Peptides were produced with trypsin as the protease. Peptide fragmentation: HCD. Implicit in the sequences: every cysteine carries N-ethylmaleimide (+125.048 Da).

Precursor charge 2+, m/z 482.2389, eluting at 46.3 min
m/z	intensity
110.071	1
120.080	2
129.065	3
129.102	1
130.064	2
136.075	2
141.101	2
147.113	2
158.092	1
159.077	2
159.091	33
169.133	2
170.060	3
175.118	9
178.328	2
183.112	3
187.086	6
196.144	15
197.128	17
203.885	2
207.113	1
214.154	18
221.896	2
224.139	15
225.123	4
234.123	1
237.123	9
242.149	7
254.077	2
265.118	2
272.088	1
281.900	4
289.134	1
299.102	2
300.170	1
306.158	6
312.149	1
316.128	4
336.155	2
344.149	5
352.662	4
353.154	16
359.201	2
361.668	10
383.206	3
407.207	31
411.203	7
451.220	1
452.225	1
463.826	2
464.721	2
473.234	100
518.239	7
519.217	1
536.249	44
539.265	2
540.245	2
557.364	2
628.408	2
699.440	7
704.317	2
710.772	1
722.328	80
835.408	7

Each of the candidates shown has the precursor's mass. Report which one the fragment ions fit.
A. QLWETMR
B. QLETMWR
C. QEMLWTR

A.

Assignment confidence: 0.99
Explained peaks:
  175.118 y1
  306.158 y2
  407.207 y3
  536.249 y4
  722.328 y5
  361.668 y5²⁺
  835.408 y6
  242.149 b2
  158.092 y1-NH3
  289.134 y2-NH3
  518.239 y4-H2O
  519.217 y4-NH3
  704.317 y5-H2O
  352.662 y5-H2O²⁺
  353.154 y5-NH3²⁺
  224.139 b2-H2O
  225.123 b2-NH3
  411.203 b3-NH3
  539.265 b4-H2O
  540.245 b4-NH3
  214.154 a2
  473.234 prec-H2O²⁺
  300.170 internal LW
  316.128 internal WE
  159.091 imm(W)